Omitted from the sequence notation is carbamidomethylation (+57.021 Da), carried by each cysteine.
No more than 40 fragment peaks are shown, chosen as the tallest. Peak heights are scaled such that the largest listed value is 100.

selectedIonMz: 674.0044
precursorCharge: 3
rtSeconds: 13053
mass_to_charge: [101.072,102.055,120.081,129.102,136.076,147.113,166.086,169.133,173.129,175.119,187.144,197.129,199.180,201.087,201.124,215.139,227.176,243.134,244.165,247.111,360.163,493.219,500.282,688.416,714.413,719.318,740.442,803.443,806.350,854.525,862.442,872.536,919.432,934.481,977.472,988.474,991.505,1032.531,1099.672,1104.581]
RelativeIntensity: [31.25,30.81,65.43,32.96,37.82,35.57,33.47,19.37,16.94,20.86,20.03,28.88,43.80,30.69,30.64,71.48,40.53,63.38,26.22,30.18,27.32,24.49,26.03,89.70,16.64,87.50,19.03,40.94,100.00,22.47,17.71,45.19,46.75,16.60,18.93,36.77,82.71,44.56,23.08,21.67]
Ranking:
* LLMQSSAEQLLSPECWK, 0.90
Mods: only the fixed ones
Molecular formula: C88H142N22O28S2
Theoretical neutral mass: 2018.9805 Da
Precursor error: +5.4 ppm
Share of listed intensity explained: 40%
Bonds covered: 7 of 16
Protein match: Ectopic P granules protein 5 homolog (EPG5, Q9HCE0)
Marked peaks:
immonium Q: 101.072
immonium E: 102.055
y1-18: 129.102
y1: 147.113
a2: 199.180
b2: 227.176
y3^2: 247.111
y5^2: 360.163
y3: 493.219
y5: 719.318
y6: 806.350
y7: 919.432
b9: 988.474
y8: 1032.531
Probably co-isolated: ELIGMDPVAVFR, charge 2, m/z 673.86; its peaks: y1 175.119, b2 243.134, y6 688.416, y7 803.443, y8 934.481, y9 991.505, y10 1104.581

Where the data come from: Sample from Homo sapiens. Conditions of this sample: material: cell line; strain: IOSE7675. Protein digestion was performed with trypsin. MS2 fragmentation method: HCD.